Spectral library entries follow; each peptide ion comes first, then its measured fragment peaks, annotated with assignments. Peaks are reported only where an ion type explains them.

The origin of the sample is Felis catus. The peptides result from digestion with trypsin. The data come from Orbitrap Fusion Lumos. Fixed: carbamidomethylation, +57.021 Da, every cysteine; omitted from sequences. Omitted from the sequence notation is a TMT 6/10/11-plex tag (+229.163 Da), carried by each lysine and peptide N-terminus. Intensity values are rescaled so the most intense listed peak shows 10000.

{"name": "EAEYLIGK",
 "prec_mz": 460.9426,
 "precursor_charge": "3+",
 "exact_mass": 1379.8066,
 "peaks": [[136.075, 5796, "imm(Y)"], [230.169, 3267, "intact tag"], [359.212, 896, "b1+"], [376.275, 3430, "y1+"], [430.248, 858, "b2+"], [433.296, 10000, "y2+"], [531.296, 1016, "a3+"], [546.379, 3132, "y3+"], [559.290, 6104, "b3+"], [694.358, 1893, "a4+"], [722.353, 7090, "b4+"], [807.440, 617, "a5+"], [835.437, 1685, "b5+"]]}
Match probability: 99%

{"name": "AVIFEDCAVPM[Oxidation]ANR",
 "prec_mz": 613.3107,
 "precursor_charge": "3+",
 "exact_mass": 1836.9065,
 "peaks": [[102.055, 1735, "imm(E)"], [120.081, 4356, "imm(F)"], [175.119, 2273, "y1+"], [230.170, 5072, "intact tag"], [301.207, 1472, "b1+"], [302.647, 1191, "y5++"], [372.280, 1568, "a2+"], [400.276, 4564, "b2+"], [513.360, 7361, "b3+"], [540.289, 10000, "y5-CH4SO+"], [604.288, 6671, "y5+"], [639.356, 1357, "y6-CH4SO+"], [660.429, 4073, "b4+"], [789.469, 2275, "b5+"], [904.492, 1915, "b6+"], [905.499, 2132, "b6+ isotope"]]}
Match probability: 99%